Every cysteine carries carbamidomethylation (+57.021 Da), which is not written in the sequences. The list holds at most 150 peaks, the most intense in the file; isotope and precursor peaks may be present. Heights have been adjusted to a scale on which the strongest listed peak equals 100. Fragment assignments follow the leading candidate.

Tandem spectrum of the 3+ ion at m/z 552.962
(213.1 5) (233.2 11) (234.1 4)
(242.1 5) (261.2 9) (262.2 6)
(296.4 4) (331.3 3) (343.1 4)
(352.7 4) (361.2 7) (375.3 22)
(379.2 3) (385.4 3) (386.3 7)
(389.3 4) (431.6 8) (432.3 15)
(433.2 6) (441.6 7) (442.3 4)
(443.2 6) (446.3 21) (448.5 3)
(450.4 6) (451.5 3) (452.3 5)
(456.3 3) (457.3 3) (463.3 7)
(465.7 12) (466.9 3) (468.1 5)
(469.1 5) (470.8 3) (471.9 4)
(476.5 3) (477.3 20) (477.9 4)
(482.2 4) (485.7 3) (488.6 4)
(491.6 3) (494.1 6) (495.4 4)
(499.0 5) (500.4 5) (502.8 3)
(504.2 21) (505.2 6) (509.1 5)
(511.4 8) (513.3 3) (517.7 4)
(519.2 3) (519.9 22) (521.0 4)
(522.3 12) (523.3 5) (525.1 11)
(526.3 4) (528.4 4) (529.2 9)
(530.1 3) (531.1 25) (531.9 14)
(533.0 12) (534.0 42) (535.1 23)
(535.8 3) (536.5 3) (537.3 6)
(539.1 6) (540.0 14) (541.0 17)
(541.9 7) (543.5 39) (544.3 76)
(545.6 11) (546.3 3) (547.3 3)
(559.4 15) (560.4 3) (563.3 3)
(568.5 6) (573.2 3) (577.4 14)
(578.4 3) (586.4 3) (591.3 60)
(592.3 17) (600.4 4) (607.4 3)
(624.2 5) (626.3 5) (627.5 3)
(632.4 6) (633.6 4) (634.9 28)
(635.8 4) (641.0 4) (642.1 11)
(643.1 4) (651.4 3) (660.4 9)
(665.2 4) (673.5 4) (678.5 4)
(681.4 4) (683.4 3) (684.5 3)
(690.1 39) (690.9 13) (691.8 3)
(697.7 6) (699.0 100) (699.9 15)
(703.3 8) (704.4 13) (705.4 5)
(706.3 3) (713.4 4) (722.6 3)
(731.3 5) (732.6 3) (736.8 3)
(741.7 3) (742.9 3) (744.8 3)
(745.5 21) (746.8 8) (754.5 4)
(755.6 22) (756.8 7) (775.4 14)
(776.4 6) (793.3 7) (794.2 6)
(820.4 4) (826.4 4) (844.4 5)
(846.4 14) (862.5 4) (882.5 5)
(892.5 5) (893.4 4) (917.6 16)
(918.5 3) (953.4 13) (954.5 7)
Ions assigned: 375.3 = y3 +SIR, 591.3 = y5 +SE, 704.4 = y6 +L, 775.4 = y7 +A, 634.9 = y11++, 699.0 = y12++ +Q, 755.6 = y13++ +L, 261.2 = b2 +FL, 389.3 = b3 +Q, 882.5 = b7, 953.4 = b8 +A, 477.3 = b8++, 534.0 = b9++ +L, 642.1 = b11++ +SE, 233.2 = a2, 504.2 = y4 or b4, 577.4 = y10++ or b10++, 592.3 = y5 13C, 705.4 = y6 13C, 776.4 = y7 13C, 954.5 = b8 13C
Call: FLQDHIQALSESIR [0.99]
Mods: none; Elemental formula: C73H117N21O23; Theoretical neutral mass: 1655.8631 Da; Matched intensity: 32%; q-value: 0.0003; Protein: Beta-glucosidase (KP509_30G014000, A0A8T2R1U6); Residues: 407-420; Observed mass: 1655.864 Da; Stretches of unproven order: D4-Q7, S10-E11, S12-R14

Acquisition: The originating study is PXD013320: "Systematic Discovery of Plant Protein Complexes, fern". The sample material stems from Ceratopteris richardii. Recorded for this sample: run type: fraction series; material: frond extract; extract: native extract, size exclusion chromatography. Proteolysis: trypsin. These spectra were measured on Orbitrap Fusion. MS2 resolution: low (0.5 m/z tolerance).